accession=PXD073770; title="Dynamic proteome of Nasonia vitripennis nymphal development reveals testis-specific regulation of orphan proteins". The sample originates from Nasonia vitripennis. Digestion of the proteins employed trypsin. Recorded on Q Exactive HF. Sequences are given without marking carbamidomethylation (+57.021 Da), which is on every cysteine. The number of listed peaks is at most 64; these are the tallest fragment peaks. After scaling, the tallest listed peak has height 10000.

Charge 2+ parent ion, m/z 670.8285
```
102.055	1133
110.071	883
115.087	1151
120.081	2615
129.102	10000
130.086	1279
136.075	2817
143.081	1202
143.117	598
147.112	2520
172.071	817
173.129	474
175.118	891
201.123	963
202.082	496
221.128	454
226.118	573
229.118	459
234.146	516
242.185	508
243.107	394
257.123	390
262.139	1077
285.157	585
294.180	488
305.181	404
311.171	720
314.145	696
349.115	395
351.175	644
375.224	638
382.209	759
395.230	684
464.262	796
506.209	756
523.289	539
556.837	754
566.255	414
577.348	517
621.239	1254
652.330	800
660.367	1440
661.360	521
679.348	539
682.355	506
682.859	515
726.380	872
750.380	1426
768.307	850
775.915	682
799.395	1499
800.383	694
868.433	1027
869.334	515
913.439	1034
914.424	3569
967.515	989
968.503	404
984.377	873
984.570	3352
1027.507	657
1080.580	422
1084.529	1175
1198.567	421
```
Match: AANGLDFEQTFK
ID confidence: 99%
Calculated mass: 1339.6408 Da
Error: +1.2 ppm
Bonds covered: 10 of 11
Order taken from the database: none
Peak identities:
```
102.055	1133 [imm. E]
110.071	883 [unknown]
115.087	1151 [a2]
120.081	2615 [imm. F]
129.102	10000 [y1-H2O]
130.086	1279 [y1-NH3]
136.075	2817 [unknown]
143.081	1202 [b2]
143.117	598 [unknown]
147.112	2520 [y1]
172.071	817 [unknown]
173.129	474 [unknown]
175.118	891 [unknown]
201.123	963 [unknown]
202.082	496 [unknown]
221.128	454 [unknown]
226.118	573 [unknown]
229.118	459 [unknown]
234.146	516 [unknown]
242.185	508 [unknown]
243.107	394 [internal ANG]
257.123	390 [b3]
262.139	1077 [unknown]
285.157	585 [internal NGL]
294.180	488 [y2]
305.181	404 [unknown]
311.171	720 [unknown]
314.145	696 [b4]
349.115	395 [unknown]
351.175	644 [unknown]
375.224	638 [unknown]
382.209	759 [unknown]
395.230	684 [y3]
464.262	796 [unknown]
506.209	756 [unknown]
523.289	539 [y4]
556.837	754 [unknown]
566.255	414 [unknown]
577.348	517 [unknown]
621.239	1254 [unknown]
652.330	800 [y5]
660.367	1440 [unknown]
661.360	521 [unknown]
679.348	539 [unknown]
682.355	506 [unknown]
682.859	515 [unknown]
726.380	872 [unknown]
750.380	1426 [unknown]
768.307	850 [unknown]
775.915	682 [unknown]
799.395	1499 [y6]
800.383	694 [unknown]
868.433	1027 [unknown]
869.334	515 [unknown]
913.439	1034 [unknown]
914.424	3569 [y7]
967.515	989 [unknown]
968.503	404 [unknown]
984.377	873 [unknown]
984.570	3352 [unknown]
1027.507	657 [y8]
1080.580	422 [unknown]
1084.529	1175 [y9]
1198.567	421 [y10]
```
Probable co-eluting peptide: LAHEDIAYIDTFDCNGR (3+), giving y1 175.12, y4 506.21, b5 566.26, y5 621.24, b7 750.38, y6 768.31, b8 913.44, y8 984.38